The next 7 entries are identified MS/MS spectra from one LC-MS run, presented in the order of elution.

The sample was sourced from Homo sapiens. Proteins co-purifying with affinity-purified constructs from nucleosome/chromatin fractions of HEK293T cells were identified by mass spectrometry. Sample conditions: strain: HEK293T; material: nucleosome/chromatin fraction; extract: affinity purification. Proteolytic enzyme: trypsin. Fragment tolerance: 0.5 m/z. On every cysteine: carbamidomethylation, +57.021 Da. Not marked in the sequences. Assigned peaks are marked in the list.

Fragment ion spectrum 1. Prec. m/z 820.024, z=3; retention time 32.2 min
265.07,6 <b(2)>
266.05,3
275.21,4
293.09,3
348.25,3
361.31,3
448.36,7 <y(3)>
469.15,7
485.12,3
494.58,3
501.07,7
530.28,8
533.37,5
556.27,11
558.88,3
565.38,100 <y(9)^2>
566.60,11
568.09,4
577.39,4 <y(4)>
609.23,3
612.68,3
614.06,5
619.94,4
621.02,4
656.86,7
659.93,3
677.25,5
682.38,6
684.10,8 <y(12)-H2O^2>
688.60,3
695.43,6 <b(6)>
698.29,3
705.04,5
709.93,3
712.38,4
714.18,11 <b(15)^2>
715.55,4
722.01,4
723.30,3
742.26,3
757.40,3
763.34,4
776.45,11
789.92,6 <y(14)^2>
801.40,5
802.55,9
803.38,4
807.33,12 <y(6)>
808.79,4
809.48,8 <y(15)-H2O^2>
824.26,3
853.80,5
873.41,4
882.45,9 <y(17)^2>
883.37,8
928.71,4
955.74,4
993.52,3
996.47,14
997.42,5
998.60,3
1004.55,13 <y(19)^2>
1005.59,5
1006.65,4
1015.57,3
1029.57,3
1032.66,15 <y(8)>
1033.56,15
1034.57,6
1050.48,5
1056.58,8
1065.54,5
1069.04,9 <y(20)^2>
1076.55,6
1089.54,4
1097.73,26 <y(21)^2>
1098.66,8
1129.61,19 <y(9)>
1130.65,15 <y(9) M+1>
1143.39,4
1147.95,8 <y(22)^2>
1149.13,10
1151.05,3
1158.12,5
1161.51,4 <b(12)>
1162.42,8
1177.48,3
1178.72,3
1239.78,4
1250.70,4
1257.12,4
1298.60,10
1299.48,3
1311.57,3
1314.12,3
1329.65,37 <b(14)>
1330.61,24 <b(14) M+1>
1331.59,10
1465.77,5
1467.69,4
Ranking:
  YTGEEDGAGGHSPAPPQTEECLR | high, 99%
PTMs: only the fixed ones
Elemental formula: C101H152N30O40S
Theoretical neutral mass: 2457.0503 Da
Explained intensity: 46%

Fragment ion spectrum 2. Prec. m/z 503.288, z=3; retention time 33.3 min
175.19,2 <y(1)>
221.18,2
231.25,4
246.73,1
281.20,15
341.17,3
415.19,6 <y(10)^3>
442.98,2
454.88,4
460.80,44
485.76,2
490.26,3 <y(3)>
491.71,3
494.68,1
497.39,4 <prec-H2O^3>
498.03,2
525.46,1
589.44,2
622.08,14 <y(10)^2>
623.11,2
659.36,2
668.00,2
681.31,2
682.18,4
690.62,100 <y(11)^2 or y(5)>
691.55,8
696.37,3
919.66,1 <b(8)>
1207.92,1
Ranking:
  KHSRPIVTVWER | fairly high, 90%
PTMs: none
Elemental formula: C68H110N22O17
Theoretical neutral mass: 1506.8419 Da
Explained intensity: 55%

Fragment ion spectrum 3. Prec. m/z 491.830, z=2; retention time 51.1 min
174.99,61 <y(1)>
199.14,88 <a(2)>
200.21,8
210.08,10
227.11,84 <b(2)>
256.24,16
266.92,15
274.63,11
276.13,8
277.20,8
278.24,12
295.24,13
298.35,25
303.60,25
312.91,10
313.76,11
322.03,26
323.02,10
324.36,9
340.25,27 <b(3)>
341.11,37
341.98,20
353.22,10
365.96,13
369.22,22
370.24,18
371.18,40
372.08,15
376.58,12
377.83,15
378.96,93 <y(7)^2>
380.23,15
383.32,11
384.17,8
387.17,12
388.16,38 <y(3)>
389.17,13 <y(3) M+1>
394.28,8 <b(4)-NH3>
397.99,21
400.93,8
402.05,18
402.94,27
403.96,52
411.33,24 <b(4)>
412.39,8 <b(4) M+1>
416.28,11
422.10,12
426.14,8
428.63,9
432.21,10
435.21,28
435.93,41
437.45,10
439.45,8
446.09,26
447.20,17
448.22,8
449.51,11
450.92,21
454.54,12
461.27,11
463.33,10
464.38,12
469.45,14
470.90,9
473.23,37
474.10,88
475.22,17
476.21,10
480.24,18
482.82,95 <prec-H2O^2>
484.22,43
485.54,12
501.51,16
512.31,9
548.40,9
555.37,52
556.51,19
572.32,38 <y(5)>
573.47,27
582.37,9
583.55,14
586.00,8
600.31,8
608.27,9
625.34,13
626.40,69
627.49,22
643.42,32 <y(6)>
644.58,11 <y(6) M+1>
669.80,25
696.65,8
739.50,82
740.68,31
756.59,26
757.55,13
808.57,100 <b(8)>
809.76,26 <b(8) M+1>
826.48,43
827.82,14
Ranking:
  LLLAALGRR | high, 99%
PTMs: none
Elemental formula: C44H83N15O10
Theoretical neutral mass: 981.6447 Da
Explained intensity: 31%

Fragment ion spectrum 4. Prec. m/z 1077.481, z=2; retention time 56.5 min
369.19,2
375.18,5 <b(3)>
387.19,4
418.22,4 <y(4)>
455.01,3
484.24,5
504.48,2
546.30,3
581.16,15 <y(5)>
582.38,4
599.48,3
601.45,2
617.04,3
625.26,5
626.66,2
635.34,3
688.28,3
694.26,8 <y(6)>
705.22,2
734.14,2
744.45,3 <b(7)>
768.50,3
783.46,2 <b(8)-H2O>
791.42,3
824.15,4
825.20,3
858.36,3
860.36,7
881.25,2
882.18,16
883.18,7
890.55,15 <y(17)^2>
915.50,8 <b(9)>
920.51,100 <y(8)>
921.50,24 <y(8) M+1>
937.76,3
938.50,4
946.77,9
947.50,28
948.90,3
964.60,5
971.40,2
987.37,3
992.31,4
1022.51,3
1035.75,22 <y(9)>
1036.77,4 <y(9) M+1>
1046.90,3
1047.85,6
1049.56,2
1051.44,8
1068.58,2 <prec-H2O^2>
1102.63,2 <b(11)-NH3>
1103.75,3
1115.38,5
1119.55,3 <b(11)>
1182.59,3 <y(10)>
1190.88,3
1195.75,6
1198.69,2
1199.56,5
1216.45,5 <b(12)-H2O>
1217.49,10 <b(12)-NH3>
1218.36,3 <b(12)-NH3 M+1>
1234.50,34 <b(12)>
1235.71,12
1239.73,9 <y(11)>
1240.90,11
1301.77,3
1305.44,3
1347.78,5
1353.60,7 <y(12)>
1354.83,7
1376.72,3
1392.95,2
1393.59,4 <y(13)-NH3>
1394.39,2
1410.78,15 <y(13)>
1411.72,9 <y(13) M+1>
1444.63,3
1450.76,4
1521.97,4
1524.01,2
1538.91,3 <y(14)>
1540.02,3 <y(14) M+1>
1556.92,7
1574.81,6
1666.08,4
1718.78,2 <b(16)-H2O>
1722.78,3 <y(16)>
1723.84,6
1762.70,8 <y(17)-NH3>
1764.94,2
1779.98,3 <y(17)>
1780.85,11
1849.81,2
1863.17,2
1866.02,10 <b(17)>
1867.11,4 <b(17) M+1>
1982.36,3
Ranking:
  TCIGPSQGNGFDPELYEGGR | high, 99%
PTMs: only the fixed ones
Elemental formula: C91H136N26O33S
Theoretical neutral mass: 2152.9484 Da
Explained intensity: 54%

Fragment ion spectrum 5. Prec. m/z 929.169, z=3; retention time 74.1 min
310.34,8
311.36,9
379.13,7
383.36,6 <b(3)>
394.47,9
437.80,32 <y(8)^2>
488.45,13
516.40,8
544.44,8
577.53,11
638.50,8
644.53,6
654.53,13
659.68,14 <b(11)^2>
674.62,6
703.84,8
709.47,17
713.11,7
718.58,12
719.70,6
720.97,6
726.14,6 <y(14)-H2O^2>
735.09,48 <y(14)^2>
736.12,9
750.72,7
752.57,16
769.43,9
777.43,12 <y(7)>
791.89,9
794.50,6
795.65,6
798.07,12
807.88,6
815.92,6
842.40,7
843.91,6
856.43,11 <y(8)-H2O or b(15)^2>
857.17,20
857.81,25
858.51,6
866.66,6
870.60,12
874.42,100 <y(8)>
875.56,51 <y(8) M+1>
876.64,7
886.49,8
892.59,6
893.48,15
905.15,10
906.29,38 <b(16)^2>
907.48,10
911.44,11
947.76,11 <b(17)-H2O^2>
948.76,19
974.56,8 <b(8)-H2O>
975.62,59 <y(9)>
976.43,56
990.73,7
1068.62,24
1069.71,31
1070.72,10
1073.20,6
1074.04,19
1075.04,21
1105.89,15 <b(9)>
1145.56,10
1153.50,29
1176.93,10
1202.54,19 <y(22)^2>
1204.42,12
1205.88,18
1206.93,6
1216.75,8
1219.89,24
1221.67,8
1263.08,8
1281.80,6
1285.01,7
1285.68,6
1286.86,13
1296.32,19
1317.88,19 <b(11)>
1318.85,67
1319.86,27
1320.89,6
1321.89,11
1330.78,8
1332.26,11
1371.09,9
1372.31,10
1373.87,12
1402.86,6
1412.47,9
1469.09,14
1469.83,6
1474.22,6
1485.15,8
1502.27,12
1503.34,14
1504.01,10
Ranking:
  VPWVCPRPLVLPSPLVTPGSNSQER | fairly high, 90%
PTMs: only the fixed ones
Elemental formula: C125H201N35O35S
Theoretical neutral mass: 2784.4745 Da
Explained intensity: 31%

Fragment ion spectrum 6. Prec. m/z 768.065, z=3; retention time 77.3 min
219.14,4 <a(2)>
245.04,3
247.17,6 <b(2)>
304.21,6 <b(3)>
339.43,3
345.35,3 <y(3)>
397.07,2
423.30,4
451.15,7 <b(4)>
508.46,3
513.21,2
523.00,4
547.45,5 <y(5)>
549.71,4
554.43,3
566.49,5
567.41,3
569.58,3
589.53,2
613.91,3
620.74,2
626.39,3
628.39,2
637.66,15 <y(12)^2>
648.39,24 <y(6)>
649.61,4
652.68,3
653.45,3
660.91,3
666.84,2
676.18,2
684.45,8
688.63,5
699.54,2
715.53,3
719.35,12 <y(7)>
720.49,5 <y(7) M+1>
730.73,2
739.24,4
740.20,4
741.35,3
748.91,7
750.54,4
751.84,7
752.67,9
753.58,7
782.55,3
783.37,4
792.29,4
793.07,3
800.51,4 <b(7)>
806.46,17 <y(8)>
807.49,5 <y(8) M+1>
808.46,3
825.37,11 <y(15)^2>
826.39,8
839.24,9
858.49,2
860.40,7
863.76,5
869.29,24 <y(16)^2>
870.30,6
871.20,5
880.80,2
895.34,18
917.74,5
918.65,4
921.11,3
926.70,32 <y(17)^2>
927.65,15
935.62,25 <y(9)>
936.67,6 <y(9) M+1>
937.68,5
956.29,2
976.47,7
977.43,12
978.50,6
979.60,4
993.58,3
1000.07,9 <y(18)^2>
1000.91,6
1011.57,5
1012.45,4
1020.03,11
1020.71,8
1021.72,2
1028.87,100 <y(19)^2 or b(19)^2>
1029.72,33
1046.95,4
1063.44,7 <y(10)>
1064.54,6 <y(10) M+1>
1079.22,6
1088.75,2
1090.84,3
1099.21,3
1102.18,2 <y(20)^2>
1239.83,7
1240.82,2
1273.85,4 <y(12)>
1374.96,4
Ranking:
  VFGFDSFKTPLQESATMAVVK | high, 99%
PTMs: none
Elemental formula: C106H164N24O31S
Theoretical neutral mass: 2301.1715 Da
Explained intensity: 47%

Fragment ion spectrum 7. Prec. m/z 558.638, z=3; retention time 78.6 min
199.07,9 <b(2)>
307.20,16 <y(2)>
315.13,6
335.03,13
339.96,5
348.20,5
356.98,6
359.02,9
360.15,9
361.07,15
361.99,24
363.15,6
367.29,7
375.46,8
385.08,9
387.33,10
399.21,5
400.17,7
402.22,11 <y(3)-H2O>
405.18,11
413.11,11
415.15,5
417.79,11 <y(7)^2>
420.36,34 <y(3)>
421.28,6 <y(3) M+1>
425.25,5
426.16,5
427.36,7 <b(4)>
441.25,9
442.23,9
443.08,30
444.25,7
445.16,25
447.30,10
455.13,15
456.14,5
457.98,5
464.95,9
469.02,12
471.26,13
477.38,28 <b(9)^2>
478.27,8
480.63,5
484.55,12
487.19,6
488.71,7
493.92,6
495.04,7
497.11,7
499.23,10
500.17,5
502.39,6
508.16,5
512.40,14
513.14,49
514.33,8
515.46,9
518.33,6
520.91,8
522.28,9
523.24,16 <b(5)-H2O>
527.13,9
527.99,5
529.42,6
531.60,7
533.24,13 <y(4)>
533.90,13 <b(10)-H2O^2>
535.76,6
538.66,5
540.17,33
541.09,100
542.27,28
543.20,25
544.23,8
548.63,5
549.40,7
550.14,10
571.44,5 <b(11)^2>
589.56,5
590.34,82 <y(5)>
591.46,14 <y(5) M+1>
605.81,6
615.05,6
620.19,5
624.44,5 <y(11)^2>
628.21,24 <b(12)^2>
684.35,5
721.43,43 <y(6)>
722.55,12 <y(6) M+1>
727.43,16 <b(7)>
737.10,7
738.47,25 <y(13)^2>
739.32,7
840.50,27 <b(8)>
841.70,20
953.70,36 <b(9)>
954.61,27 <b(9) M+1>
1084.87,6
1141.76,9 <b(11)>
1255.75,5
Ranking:
  VVVENGELIMGILCK | high, 99%
PTMs: only the fixed ones
Elemental formula: C73H128N18O22S2
Theoretical neutral mass: 1672.8892 Da
Explained intensity: 37%